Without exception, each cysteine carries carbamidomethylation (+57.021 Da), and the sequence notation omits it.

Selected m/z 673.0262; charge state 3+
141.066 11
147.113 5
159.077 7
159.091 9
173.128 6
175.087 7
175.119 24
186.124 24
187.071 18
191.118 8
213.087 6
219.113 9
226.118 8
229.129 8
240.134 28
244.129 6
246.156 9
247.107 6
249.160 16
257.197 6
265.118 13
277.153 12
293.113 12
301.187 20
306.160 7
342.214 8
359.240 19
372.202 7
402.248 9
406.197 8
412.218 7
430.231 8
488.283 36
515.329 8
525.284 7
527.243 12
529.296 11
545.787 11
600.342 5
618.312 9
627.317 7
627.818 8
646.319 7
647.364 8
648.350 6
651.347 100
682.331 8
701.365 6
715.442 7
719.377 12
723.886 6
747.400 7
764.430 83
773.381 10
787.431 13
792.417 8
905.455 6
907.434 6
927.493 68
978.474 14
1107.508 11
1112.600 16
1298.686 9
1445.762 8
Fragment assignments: y1 175.119, y2 246.156, y3 359.240, y4 488.283, y5 651.347, y6 764.430, y7 927.493, y9 1112.600, y10 1298.686, y11 1445.762, y12^2 787.431, b2 187.071, b6 719.377, b7 905.455, b9^2 545.787, b10^2 627.317, y2-17 229.129, y3-17 342.214, y6-17 747.400, b6-18 701.365, b10-18^2 618.312, a2 159.077, int(GK) 186.124, int(YL-28) 249.160, int(KK) 257.197, int(YE-28) 265.118, int(YL) 277.153, int(YE) 293.113, int(WGK) 372.202, int(LYE) 406.197, imm. W 159.091, b10^2 13C 627.818
Interpretation: ADEKKFWGKYLYEIAR (confident)
Elemental formula: C96H141N23O25
Error: +4.9 ppm
Share of listed intensity explained: 68%
Cleavages seen: 12 of 15
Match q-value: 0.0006
Neutral mass: 2016.057 Da
Order not fixed by the main ion series: A1-D2, E3-K4, G8-K9

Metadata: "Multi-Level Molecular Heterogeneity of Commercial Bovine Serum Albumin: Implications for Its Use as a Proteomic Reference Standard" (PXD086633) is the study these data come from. The sample under study is from Bos taurus. Experimental condition: material: commercial serum albumin preparation; commercial source: Sigma-Aldrich; extract: reduced, carbamidomethylated, trypsin digest. The peptides come from proteins digested with trypsin. Fragmentation by HCD; spectra measured on Q Exactive.